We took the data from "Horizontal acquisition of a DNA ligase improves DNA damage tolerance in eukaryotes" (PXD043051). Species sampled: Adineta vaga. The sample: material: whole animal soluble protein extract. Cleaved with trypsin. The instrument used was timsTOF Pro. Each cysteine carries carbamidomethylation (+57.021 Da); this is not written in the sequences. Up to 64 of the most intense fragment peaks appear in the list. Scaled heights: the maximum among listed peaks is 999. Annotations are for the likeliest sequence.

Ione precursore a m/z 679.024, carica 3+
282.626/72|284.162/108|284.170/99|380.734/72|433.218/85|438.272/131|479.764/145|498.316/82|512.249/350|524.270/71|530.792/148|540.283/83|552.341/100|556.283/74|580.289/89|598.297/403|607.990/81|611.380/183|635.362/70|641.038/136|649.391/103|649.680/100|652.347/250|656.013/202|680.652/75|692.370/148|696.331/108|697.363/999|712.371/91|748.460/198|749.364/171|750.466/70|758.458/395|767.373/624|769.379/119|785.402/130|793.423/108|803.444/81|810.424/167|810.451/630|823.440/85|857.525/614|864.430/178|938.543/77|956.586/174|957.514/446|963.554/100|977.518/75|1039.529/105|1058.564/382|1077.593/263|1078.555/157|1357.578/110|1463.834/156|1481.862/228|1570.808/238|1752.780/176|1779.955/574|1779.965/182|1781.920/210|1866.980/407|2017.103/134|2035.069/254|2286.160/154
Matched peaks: 284.170 y(2) | 598.297 y(5) | 697.363 y(6) | 810.451 y(7) | 957.514 y(8) | 1058.564 y(9) | 692.370 y(12)(2+) | 785.402 y(13)(2+) | 1779.955 y(15) | 1866.980 y(16) | 652.347 b(6) | 767.373 b(7) | 864.430 b(8) | 977.518 b(9) | 1078.555 b(10) | 580.289 y(5)-18 | 793.423 y(7)-17 | 749.364 b(7)-18 | 2035.069 p | 512.249 int. PLWD
Sequence: APSPLWDPLTFIVNEAHK
Posterior probability: 0.99
Modified residues: none | Matched intensity: 50% | Residues the ladder does not order: A1-P2, P4-L5, N14-A16, H17-K18
Further peaks fit a co-eluting peptide: LPIIDPVTNNVVFILTHK/3 at m/z 678.40, with 552.341 b(5) | 649.391 b(6) | 748.460 b(7) | 758.458 y(6) | 857.525 y(7) | 963.554 b(9) | 1077.593 b(10)